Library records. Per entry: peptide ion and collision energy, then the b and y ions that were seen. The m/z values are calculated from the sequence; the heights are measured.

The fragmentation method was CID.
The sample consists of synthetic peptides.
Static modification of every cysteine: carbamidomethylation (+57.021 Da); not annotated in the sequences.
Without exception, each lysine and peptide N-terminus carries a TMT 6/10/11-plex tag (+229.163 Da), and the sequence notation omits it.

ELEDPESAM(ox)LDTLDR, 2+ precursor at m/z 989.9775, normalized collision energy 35
(359.213 40) b1+
(472.297 40) b2+
(504.278 150) y4+
(601.339 100) b3+
(619.305 30) y5+
(716.366 999) b4+
(732.389 10) y6+
(942.462 60) b6+
(950.461 10) y8+
(1029.494 10) b7+
(1037.493 30) y9+
(1100.531 20) b8+
(1247.566 10) b9+
(1263.589 539) y11+
(1360.650 20) b10+
(1378.615 40) y12+
(1475.677 80) b11+
(1507.658 10) y13+
(1620.742 20) y14+
(1804.836 60) b14+

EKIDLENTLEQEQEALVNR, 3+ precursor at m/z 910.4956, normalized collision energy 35
(289.162 50) y2+
(359.213 30) b1+
(388.230 70) y3+
(415.230 30) y7++
(472.794 999) b4++
(501.314 110) y4+
(529.337 50) b5++
(572.352 210) y5+
(593.858 200) b6++
(650.879 290) b7++
(701.394 549) y6+
(715.368 20) y12++
(716.471 30) b2+
(757.945 310) b9++
(822.466 390) b10++
(829.555 220) b3+
(836.910 20) y14++
(886.496 250) b11++
(944.582 80) b4+
(950.966 180) y16++
(958.495 180) y8+
(1015.046 110) b13++
(1057.666 30) b5+
(1079.568 180) b14++
(1086.554 200) y9+
(1115.086 380) b15++
(1171.628 130) b16++
(1186.137 40) y18++
(1186.708 80) b6+
(1215.596 290) y10+
(1221.162 110) b17++
(1278.184 150) b18++
(1300.751 50) b7+
(1328.680 110) y11+
(1401.799 40) b8+
(1429.728 40) y12+
(1514.883 30) b9+
(1543.771 60) y13+
(1643.926 40) b10+
(1672.814 30) y14+
(1771.984 10) b11+
(1785.898 140) y15+

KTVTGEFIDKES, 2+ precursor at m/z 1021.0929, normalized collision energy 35
(537.832 20) b6++
(587.428 270) b1+
(592.350 589) y3+
(667.908 10) b8++
(677.359 20) y10++
(688.476 170) b2+
(707.377 70) y4+
(725.421 90) b9++
(727.882 10) y11++
(787.544 160) b3+
(820.461 80) y5+
(888.592 130) b4+
(904.050 280) b10++
(945.613 140) b5+
(967.530 270) y6+
(968.572 999) b11++
(1074.656 170) b6+
(1096.572 20) y7+
(1153.594 100) y8+
(1221.724 80) b7+
(1254.641 180) y9+
(1334.808 100) b8+
(1353.710 60) y10+
(1449.835 649) b9+
(1454.758 130) y11+

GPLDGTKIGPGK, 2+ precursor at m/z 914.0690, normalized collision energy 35
(287.192 20) b1+
(376.276 150) y1+
(433.297 20) y2+
(497.328 50) b3+
(529.360 30) y6++
(530.350 130) y3+
(564.345 20) b7++
(579.884 10) y7++
(587.371 320) y4+
(608.395 719) y8++
(612.355 999) b4+
(620.887 10) b8++
(649.398 30) b9++
(665.908 10) y9++
(669.377 20) b5+
(700.456 170) y5+
(770.425 40) b6+
(770.977 170) y11++
(1057.713 80) y6+
(1127.682 140) b7+
(1158.761 30) y7+
(1215.782 999) y8+
(1240.767 200) b8+
(1297.788 120) b9+
(1330.809 40) y9+
(1451.862 120) b11+
(1540.946 40) y11+

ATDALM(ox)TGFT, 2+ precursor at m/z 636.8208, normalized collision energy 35
(267.134 167) y2+
(425.203 333) y4+
(572.238 250) y5+
(588.319 83) b4+
(701.403 333) b5+
(848.439 832) b6+
(949.486 250) b7+
(1006.508 999) b8+

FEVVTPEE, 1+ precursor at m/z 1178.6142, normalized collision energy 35
(377.239 40) b1+
(506.281 290) b2+
(605.350 370) b3+
(704.418 579) b4+
(805.466 999) b5+
(1031.561 160) b7+

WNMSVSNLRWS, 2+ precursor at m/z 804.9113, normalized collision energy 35
(292.129 10) y2+
(416.250 90) b1+
(431.233 20) y7++
(448.230 30) y3+
(530.292 150) b2+
(561.314 40) y4+
(659.350 999) b9++
(661.333 150) b3+
(675.357 40) y5+
(748.365 380) b4+
(752.390 450) b10++
(762.389 130) y6+
(847.433 170) b5+
(861.458 60) y7+
(934.465 80) b6+
(948.490 180) y8+
(1048.508 160) b7+
(1079.530 110) y9+
(1161.592 110) b8+
(1193.573 260) y10+